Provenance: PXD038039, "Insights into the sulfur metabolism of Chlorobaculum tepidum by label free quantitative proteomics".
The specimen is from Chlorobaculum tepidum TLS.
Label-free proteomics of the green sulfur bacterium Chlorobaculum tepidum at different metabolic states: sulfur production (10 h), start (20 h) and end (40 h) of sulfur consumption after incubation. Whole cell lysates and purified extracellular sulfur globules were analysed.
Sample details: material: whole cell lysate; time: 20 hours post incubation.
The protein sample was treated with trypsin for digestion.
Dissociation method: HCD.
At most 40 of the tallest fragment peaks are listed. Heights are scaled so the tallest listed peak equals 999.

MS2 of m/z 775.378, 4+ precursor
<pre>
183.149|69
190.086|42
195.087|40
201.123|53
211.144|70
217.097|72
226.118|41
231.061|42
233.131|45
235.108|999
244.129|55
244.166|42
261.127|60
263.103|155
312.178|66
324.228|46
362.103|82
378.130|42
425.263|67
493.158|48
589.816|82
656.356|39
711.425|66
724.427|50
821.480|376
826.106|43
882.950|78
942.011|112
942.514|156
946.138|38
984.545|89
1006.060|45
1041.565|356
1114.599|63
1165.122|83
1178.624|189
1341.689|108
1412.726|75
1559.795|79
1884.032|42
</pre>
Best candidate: DFDDMFTTDKPIIFAYHGYPWLIHR (confidence 99%)
Modifications: none | Calculated mass: 3097.4796 Da | Intensity explained: 85% | Backbone bonds with an ion: 15 of 24 | From protein: Probable phosphoketolase (CT1524, Q8KCA0) | Protein's organism: Chlorobaculum tepidum | Observed mass: 3097.483 Da | Order not fixed by the main ion series: D1-F2, M5-D9, P11-I13, W21-L22, H24-R25
Fragment annotation: 235.11 (a2), 821.48 (y6), 1041.57 (y8), 1178.62 (y9), 942.51 (y15 2+ isotope), 263.10 (b2), 942.01 (y15 2+), 1341.69 (y10), 984.55 (y7), 589.82 (y9 2+), 362.10 (int. DDM), 1559.80 (y12), 1412.73 (y11), 211.14 (int. PI), 183.15 (int. PI-CO), 425.26 (y3), 312.18 (y2), 261.13 (int. YP), 244.13 (int. DK), 724.43 (y5), 493.16 (b4), 324.23 (int. PII), 233.13 (int. YP-CO), 1006.06 (y16 2+), 231.06 (int. DD), 378.13 (b3), 195.09 (int. HG), 946.14 (y23 3+)